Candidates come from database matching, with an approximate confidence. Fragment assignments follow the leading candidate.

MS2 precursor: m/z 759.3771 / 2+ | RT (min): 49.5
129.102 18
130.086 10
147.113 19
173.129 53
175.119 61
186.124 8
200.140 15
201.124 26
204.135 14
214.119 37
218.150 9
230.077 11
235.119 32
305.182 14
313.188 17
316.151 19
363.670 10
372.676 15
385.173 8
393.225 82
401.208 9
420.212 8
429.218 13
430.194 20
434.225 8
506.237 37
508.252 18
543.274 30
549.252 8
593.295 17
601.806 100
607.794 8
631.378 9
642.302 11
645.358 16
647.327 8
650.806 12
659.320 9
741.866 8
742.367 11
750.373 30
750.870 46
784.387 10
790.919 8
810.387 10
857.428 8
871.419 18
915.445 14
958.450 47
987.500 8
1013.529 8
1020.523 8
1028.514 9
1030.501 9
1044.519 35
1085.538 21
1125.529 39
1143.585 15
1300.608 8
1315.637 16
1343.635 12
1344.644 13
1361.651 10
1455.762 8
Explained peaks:
  175.119 y1+
  393.225 y3+
  508.252 y4+
  401.208 y6++
  601.806 y10++
  659.320 y11++
  201.124 b2+
  316.151 b3+
  430.194 b4+
  543.274 b5+
  1125.529 b10+
  1343.635 b12+
  647.327 y5-NH3+
  784.387 y6-NH3+
  871.419 y7-NH3+
  958.450 y8-NH3+
  593.295 y10-NH3++
  1300.608 y11-NH3+
  650.806 y11-NH3++
  173.129 a2+
  1315.637 a12+
  750.373 p-H2O++
  750.870 p-NH3++
  230.077 int. DN
  1344.644 b12+ 13C
Interpretation: SLDNISSHRDFAR
Confidence in the match: 99%
Next best: none found
Modifications: none; Cleavages seen: 8 of 12; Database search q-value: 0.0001; From protein: Outer membrane autotransporter barrel domain protein (HMPREF0397_1639, D5REK4); Protein positions: 3123-3135; Taxon: Fusobacterium nucleatum; Neutral mass: 1516.740 Da; Order not fixed by the main ion series: S1-L2, H8-R9, F11-A12

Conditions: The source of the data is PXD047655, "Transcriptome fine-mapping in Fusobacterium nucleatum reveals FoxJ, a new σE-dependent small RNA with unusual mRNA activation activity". organism=Fusobacterium nucleatum subsp. nucleatum ATCC 23726. Experimental condition: strain: ATCC 23726; material: cells; genome: NZ_CP028109.1. For digestion, trypsin was used. Fragmentation was carried out by HCD, with Orbitrap Fusion as the instrument.